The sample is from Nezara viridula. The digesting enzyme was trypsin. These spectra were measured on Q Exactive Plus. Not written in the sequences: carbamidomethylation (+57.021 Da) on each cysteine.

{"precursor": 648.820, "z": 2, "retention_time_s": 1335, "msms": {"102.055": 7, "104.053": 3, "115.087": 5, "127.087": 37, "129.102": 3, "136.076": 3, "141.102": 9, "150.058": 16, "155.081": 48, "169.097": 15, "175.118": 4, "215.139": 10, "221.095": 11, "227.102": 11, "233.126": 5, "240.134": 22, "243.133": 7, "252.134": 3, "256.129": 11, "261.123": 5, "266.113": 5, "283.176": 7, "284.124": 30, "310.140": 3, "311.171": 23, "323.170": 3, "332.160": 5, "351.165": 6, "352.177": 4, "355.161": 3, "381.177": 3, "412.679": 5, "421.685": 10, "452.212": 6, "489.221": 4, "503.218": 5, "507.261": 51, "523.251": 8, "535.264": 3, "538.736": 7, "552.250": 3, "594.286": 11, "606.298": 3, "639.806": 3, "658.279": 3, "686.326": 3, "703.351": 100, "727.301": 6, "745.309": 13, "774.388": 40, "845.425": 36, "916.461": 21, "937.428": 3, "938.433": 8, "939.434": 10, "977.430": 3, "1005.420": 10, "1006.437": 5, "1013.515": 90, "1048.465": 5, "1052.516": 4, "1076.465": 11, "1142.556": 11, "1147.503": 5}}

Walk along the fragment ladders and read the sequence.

Precursor m/z 648.820 at 2+ works out to 1295.625 Da neutral mass.

The y-ion series, read from the C-terminus, with a start of 19.018 (water plus a proton):
y1 175.118: +156.100 = R
y 535.264: +360.146 = a stretch of undetermined residues
y 606.298: +71.034 = A
y 703.351: +97.053 = P
y 774.388: +71.037 = A
y 845.425: +71.037 = A
y 916.461: +71.036 = A
y 1013.515: +97.054 = P
y 1142.556: +129.041 = E
Delta (MH+ - last y): 154.08 = a gap (could be G + P, in either order)

The b series goes from the N-terminus, and its starting value is a proton (1.007):
b2 155.081: +154.074 = a gap (could be G + P, in either order)
b3 284.124: +129.043 = E
b4 381.177: +97.053 = P
b5 452.212: +71.035 = A
b6 523.251: +71.039 = A
b7 594.286: +71.035 = A

Combined: [154.074]EPAAAPA[360.146]R. These steps give only the mass of each gap.

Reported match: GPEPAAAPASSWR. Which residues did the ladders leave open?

GP accounts for the 154.074 gap (calc. 154.074).
SSW accounts for the 360.146 gap (calc. 360.143).
Calculated mass 1295.626 Da; observed 1295.625 Da.

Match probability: 99%
Peak labels: 102.055 = imm E, 127.087 = a2, 141.102 = int PA-CO, 155.081 = b2, 169.097 = int PA, 175.118 = y1, 227.102 = int PE, 240.134 = int PAA, 256.129 = a3, 266.113 = b3-H2O, 284.124 = b3, 311.171 = int PAAA, 352.177 = y6++, 381.177 = b4, 452.212 = b5, 507.261 = y10++, 523.251 = b6, 535.264 = y4, 594.286 = b7, 606.298 = y5, 686.326 = y6-NH3, 703.351 = y6, 774.388 = y7, 845.425 = y8, 916.461 = y9, 1013.515 = y10, 1142.556 = y11